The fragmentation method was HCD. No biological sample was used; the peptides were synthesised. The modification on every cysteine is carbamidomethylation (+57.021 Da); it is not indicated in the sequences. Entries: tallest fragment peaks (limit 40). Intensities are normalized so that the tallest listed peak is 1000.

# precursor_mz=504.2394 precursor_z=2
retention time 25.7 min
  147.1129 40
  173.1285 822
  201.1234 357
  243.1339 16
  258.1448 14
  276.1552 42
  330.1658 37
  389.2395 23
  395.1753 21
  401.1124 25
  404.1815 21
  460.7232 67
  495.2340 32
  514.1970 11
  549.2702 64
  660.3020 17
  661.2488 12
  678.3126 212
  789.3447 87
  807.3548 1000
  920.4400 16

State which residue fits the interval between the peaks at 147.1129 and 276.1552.
They sit 129.0423 apart, and that matches glutamate (E) (residue mass 129.0426).

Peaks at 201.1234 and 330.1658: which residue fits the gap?
For a gap of 129.0424, the match is glutamate (E), with residue mass 129.0426.

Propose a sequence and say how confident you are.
{"SLEECLEK": "99%"}

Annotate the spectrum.
147.11	y1
173.13	a2
201.12	b2
243.13	LE internal
258.14	y2-H2O
276.16	y2
330.17	b3
389.24	y3
395.18	y6-H2O++
404.18	y6++
460.72	y7++
495.23	parent-H2O++
549.27	y4
660.30	y5-H2O
678.31	y5
789.34	y6-H2O
807.35	y6
920.44	y7

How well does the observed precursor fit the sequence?
Referenced to the computed m/z of 504.2393, the error is +0.1 ppm.